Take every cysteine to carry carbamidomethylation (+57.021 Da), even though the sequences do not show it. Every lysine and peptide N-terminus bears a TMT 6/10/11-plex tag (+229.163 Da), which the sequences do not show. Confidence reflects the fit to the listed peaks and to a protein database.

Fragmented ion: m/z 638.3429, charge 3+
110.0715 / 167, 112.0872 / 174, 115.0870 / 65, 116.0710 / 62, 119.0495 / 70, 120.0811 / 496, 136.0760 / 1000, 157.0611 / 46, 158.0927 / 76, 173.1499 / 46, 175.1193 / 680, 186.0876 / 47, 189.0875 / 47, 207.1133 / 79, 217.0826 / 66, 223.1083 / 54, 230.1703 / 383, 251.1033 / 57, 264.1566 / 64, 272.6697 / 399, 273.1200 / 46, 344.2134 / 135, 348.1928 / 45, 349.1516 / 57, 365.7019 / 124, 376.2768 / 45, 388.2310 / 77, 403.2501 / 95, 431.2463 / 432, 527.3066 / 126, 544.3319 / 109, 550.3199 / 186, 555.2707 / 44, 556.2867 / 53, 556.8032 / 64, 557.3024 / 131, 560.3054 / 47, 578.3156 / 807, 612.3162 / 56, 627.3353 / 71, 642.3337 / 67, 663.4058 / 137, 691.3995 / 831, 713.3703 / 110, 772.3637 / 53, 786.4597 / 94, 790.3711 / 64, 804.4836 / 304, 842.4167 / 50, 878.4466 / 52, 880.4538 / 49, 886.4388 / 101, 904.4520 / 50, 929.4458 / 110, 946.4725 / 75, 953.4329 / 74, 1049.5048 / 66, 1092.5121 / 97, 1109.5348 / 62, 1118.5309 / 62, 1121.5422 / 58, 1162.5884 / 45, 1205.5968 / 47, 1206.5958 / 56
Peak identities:
175.1193 → y1 +R
544.3319 → y4 +NVR
272.6697 → y4^2
365.7019 → y6^2 +AD
946.4725 → y8 +SE
1109.5348 → y9 +Y
555.2707 → y9^2
344.2134 → b1 +N
431.2463 → b2 +S
578.3156 → b3 +F
691.3995 → b4 +L
804.4836 → b5 +L
158.0927 → y1-NH3
527.3066 → y4-NH3
264.1566 → y4-NH3^2
642.3337 → y5-NH3
713.3703 → y6-NH3
842.4167 → y7-NH3
929.4458 → y8-NH3
1092.5121 → y9-NH3
1205.5968 → y10-NH3
560.3054 → b3-H2O
403.2501 → a2
550.3199 → a3
663.4058 → a4
189.0875 → SE-CO internal
217.0826 → SE internal
223.1083 → YS-CO internal
251.1033 → YS internal
348.1928 → SFL internal
112.0872 → imm(R-NH3)
120.0811 → imm(F)
136.0760 → imm(Y)
230.1703 → tag ion
1206.5958 → y10-NH3 iso1
Best hit: NSFLLYSEADNVRR
Certainty: near certain, 99%
Calculated mass: 1912.0006 Da
Precursor error: +3.3 ppm
Cleavages seen: 9 of 13
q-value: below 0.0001
Source protein: Transcription termination factor 5, mitochondrial (mTerf5, Q9VEB4)
Neutral mass: 1912.007 Da
Order not fixed by the main ion series: S7-E8, A9-D10, N11-R13

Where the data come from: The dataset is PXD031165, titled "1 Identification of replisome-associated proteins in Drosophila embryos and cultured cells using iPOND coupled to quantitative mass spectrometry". Sample from Drosophila melanogaster. The sample: extract: iPOND streptavidin pull-down of EdU-labelled nascent chromatin; multiplexed conditions: EdU pulse and thymidine chase replicates. Proteolysis was carried out with trypsin. Fragmentation technique: HCD.